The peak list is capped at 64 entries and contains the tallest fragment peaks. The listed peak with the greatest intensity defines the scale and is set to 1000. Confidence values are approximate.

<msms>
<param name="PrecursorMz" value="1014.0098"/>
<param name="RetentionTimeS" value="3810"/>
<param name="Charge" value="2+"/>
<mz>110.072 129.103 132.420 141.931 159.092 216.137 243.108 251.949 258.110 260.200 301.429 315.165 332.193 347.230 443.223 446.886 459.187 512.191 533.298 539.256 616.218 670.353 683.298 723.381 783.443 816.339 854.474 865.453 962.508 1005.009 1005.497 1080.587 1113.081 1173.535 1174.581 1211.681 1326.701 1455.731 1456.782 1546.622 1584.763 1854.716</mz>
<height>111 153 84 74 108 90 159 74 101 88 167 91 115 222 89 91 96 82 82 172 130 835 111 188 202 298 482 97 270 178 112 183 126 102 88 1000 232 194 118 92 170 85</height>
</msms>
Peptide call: ISNQEEDPFIAIHADSKL
Confidence: high
Mods: none; Chemical formula: C89H139N23O31; Precursor mass error: +2.1 ppm; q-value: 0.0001; Protein match: Alpha-amylase (amy2a, Q6P5J0); Position in protein: 495-512; Species: Danio rerio; Precursor neutral mass: 2026.005 Da; Residues whose order the peaks leave open: I1-N3, P8-I10, A14-D15, K17-L18
Fragment ions:
110.072,Imm-H
243.108,NQ internal
258.110,QE internal
260.200,y2
315.165,b3
347.230,y3
443.223,b4
459.187,SNQE internal
533.298,y5
670.353,y6
683.298,b6-H2O
783.443,y7
816.339,b7
854.474,y8
1005.009,prec-H2O++
1005.497,prec-NH3++
1173.535,b10
1211.681,y11
1326.701,y12
1455.731,y13
1584.763,y14

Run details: Organism of origin: Danio rerio. Experimental condition: material: gastrointestinal tract. Protein digestion was performed with trypsin. Setup: Q Exactive HF, HCD.